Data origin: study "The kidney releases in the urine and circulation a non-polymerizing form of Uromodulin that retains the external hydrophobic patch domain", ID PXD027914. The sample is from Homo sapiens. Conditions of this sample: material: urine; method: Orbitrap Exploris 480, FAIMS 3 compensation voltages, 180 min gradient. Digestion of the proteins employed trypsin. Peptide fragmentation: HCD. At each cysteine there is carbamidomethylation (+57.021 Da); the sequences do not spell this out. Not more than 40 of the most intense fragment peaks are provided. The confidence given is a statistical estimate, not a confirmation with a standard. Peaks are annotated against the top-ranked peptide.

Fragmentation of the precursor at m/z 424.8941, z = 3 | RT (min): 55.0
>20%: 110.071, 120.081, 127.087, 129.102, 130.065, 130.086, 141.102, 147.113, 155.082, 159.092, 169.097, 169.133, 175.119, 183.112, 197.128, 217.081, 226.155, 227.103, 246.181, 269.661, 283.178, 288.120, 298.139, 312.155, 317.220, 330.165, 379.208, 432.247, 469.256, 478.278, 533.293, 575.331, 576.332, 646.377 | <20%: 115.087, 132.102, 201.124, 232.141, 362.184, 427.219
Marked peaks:
m/z 379.208: y7-H2O++
m/z 533.293: y5
m/z 129.102: y1-H2O
m/z 288.120: TDA internal
m/z 147.113: y1
m/z 298.139: EPA internal
m/z 432.247: y4
m/z 646.377: y6
m/z 312.155: b3-H2O
m/z 130.086: y1-NH3
m/z 246.181: y2
m/z 317.220: y3
m/z 183.112: b2-H2O
m/z 330.165: b3
m/z 201.124: b2
m/z 427.219: b4
Candidates, best first:
1. LSEPAELTDAVK: 99%
Modified residues: none; Chemical formula: C55H93N13O21; Matched intensity: 41%; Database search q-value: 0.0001; Protein match: Prostate-specific antigen (KLK3, P07288); Observed mass: 1271.660 Da; Order taken from the database: L1-S2, A5-E6